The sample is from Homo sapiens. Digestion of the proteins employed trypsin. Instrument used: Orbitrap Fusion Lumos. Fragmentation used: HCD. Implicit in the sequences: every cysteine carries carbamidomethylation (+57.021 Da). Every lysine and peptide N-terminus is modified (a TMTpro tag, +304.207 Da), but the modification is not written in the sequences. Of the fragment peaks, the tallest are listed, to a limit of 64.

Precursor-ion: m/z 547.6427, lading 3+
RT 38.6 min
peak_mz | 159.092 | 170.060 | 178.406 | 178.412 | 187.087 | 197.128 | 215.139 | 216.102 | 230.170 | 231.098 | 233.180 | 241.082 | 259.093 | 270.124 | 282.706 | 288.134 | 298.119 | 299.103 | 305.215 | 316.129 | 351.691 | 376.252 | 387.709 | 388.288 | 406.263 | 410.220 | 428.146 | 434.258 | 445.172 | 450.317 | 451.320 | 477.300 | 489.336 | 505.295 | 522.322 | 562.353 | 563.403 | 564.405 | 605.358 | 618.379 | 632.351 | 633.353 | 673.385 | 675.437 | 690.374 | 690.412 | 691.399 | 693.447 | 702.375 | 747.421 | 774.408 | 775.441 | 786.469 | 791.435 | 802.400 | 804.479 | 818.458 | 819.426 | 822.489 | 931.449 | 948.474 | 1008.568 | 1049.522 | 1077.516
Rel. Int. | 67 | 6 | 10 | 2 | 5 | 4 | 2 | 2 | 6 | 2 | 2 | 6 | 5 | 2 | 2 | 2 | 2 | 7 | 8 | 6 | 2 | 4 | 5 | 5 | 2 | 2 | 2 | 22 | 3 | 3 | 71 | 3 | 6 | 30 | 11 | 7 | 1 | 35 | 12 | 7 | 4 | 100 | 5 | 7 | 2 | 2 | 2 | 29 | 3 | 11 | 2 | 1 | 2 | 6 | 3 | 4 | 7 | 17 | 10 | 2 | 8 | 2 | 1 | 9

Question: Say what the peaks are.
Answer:
| m/z | ion |
|---|---|
| 159.092 | imm. W |
| 231.098 | int. EE-CO |
| 241.082 | int. EE-H2O |
| 259.093 | int. EE |
| 282.706 | y2++ |
| 288.134 | int. WE-CO |
| 298.119 | int. WE-H2O |
| 305.215 | whole tag |
| 316.129 | int. WE |
| 406.263 | a1 |
| 434.258 | b1 |
| 445.172 | int. WEE |
| 451.320 | y1 |
| 477.300 | a2 |
| 505.295 | b2 |
| 564.405 | y2 |
| 605.358 | a3 |
| 633.353 | b3 |
| 675.437 | y3-H2O |
| 693.447 | y3 |
| 791.435 | a4 |
| 802.400 | b4-NH3 |
| 804.479 | y4-H2O |
| 819.426 | b4 |
| 822.489 | y4 |
| 931.449 | b5-NH3 |
| 948.474 | b5 |
| 1008.568 | y5 |
| 1049.522 | a6 |
| 1077.516 | b6 |

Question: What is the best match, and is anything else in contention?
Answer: EAQWEELK
How sure: 0.99

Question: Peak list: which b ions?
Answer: b1, b2, b3, b4, b5 and b6.

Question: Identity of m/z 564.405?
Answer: The signal at m/z 564.405 is annotated y2: the last 2 residues (LK), charge 1+.

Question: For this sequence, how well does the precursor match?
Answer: Taking 547.6428 as the calculated m/z, the error equals -0.2 ppm.

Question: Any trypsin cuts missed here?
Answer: Zero.